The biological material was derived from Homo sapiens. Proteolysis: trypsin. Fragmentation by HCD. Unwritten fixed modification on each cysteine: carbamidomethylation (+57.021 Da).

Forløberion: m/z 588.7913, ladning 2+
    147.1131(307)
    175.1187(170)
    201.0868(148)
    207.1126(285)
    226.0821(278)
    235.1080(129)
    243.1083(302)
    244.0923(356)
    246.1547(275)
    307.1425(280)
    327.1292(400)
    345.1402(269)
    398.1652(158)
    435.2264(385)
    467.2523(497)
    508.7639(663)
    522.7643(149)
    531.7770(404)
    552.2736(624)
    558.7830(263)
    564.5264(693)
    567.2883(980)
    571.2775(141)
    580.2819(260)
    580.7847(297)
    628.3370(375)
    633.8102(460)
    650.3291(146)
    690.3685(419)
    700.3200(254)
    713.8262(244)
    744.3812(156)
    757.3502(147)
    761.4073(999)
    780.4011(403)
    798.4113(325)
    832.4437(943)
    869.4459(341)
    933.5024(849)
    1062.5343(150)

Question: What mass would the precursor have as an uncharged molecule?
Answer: 1175.568 Da, obtained as 2 × (m/z − 1.00728).

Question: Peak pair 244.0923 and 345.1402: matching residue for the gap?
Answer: Peak-to-peak difference 101.0479; matches threonine (T), residue mass 101.0477.

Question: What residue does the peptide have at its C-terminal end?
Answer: The residue is lysine (K).

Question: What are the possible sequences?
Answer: (+43.01)-AETAANRICK
Certainty: almost certain

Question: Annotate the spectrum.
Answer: y1+ = 147.11 | y2+ = 307.14 | y5+ = 690.37 | y6+ = 761.41 | y7+ = 832.44 | y8+ = 933.50 | y8++ = 467.25 | y9+ = 1062.53 | y9++ = 531.78 | b2+ = 244.09 | b3+ = 345.14 | b7+ = 757.35 | y6-NH3+ = 744.38 | y9-H2O++ = 522.76 | b2-H2O+ = 226.08 | b3-H2O+ = 327.13 | b4-H2O+ = 398.17 | prec-NH3++ = 580.28 | prec-NH3++ iso1 = 580.78